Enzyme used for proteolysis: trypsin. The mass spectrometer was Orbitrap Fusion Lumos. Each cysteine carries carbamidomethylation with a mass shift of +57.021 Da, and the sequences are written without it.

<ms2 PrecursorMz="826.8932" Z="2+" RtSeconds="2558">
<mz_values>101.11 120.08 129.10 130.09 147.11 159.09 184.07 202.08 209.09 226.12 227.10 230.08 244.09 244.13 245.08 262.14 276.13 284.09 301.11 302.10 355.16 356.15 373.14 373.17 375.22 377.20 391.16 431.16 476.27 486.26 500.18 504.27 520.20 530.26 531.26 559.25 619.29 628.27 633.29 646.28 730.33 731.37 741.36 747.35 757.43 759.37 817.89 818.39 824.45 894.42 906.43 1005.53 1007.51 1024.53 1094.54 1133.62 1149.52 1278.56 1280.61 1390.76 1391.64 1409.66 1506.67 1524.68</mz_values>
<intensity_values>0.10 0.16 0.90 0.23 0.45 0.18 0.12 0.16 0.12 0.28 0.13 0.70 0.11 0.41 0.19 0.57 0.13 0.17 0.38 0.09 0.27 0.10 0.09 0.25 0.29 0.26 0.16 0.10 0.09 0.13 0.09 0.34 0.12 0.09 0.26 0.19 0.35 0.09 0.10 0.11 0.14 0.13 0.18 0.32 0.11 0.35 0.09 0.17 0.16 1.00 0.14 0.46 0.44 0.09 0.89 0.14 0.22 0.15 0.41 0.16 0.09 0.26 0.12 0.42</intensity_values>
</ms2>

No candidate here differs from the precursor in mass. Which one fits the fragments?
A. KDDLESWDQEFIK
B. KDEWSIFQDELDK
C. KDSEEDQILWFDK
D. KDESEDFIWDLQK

Candidate B: KDEWSIFQDELDK.

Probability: 99%
Fragment annotation: 101.11 [a1+], 120.08 [immonium F], 129.10 [y1-H2O+], 130.09 [y1-NH3+], 147.11 [y1+], 159.09 [immonium W], 226.12 [b2-H2O+], 227.10 [b2-NH3+], 244.09 [int. QD], 244.13 [b2+], 245.08 [int. DE], 262.14 [y2+], 276.13 [int. FQ], 355.16 [b3-H2O+], 356.15 [b3-NH3+], 373.14 [int. QDE], 373.17 [b3+], 375.22 [y3+], 391.16 [int. FQD], 431.16 [int. DEW], 486.26 [y4-H2O+], 504.27 [y4+], 520.20 [int. FQDE], 531.26 [a4+], 559.25 [b4+], 619.29 [y5+], 628.27 [b5-H2O+], 646.28 [b5+], 730.33 [y6-NH3+], 731.37 [a6+], 741.36 [b6-H2O+], 747.35 [y6+], 759.37 [b6+], 817.89 [p-H2O++], 818.39 [p-NH3++], 894.42 [y7+], 906.43 [b7+], 1007.51 [y8+], 1094.54 [y9+], 1149.52 [b9+], 1278.56 [b10+], 1280.61 [y10+], 1391.64 [b11+], 1409.66 [y11+], 1506.67 [b12+], 1524.68 [y12+]